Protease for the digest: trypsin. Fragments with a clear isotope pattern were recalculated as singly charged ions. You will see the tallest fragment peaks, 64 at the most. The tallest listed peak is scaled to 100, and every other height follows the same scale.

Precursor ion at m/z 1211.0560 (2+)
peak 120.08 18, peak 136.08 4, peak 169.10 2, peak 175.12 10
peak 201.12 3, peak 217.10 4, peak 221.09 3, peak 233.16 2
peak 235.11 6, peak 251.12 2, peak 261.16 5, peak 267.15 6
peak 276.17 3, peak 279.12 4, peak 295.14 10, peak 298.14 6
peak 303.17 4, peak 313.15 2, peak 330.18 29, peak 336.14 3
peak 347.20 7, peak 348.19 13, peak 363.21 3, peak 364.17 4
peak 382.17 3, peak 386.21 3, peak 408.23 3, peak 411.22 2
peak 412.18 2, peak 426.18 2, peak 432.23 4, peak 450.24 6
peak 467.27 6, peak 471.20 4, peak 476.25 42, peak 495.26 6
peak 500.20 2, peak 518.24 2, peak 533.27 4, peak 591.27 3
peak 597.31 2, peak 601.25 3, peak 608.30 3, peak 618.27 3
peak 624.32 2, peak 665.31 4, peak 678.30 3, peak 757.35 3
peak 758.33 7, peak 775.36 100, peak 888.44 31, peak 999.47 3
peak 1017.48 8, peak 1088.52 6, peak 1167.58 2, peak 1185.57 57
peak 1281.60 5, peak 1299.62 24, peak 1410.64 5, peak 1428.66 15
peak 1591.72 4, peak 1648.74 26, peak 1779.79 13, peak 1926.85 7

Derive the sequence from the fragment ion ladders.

The uncharged mass of the precursor at m/z 1211.0560 (2+) is 2420.097 Da.

Take water plus a proton (19.018) as the start and read the y series from the C-terminus:
y1 175.12: +156.10 = R
y2 276.17: +101.05 = T
y3 347.20: +71.03 = A
y4 476.25: +129.05 = E
y5 591.27: +115.02 = D
y6 678.30: +87.03 = S
y7 775.36: +97.06 = P
y8 888.44: +113.08 = L/I
y9 1017.48: +129.04 = E
y10 1088.52: +71.04 = A
y11 1185.57: +97.05 = P
y12 1299.62: +114.05 = N
y13 1428.66: +129.04 = E
y14 1591.72: +163.06 = Y
y15 1648.74: +57.02 = G
y16 1779.79: +131.05 = M
y17 1926.85: +147.06 = F
Taking the last y ion from MH+ leaves 494.25 = an open gap

Beginning at a proton (1.007), read the b ions from the N-terminus:
b2 235.11: +234.10 = a gap that could be A + Y, or F + S, or H + P
b3 348.19: +113.08 = L/I
b4 495.26: +147.07 = F

Partial sequence: <234.10>LFFMGYENPAELPSDEATR. Read L as L or I.

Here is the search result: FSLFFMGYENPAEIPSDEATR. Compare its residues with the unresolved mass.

FS weighs 234.100, for the gap of 234.10.
Its calculated mass is 2420.099 Da, and the precursor gives 2420.097.

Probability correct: 99%
Peak assignments:
120.08 imm. F
136.08 imm. Y
169.10 int(PA)
175.12 y1
201.12 int(SL)
217.10 b2-H2O
221.09 int(GY)
233.16 int(LF-CO)
235.11 b2
261.16 int(LF)
267.15 int(FF-CO)
276.17 y2
279.12 int(FM)
295.14 int(FF)
298.14 int(PAE)
330.18 b3-H2O
336.14 int(FMG)
347.20 y3
348.19 b3
408.23 int(LFF)
411.22 int(PAEI)
412.18 int(ENPA)
426.18 int(FFM)
467.27 a4
476.25 y4
495.26 b4
500.20 int(PSDEA)
591.27 y5
601.25 int(PSDEAT)
624.32 b5-H2O
678.30 y6
757.35 y7-H2O
758.33 y7-NH3
775.36 y7
888.44 y8
999.47 y9-H2O
1017.48 y9
1088.52 y10
1185.57 y11
1281.60 y12-H2O
1299.62 y12
1410.64 y13-H2O
1428.66 y13
1591.72 y14
1648.74 y15
1779.79 y16
1926.85 y17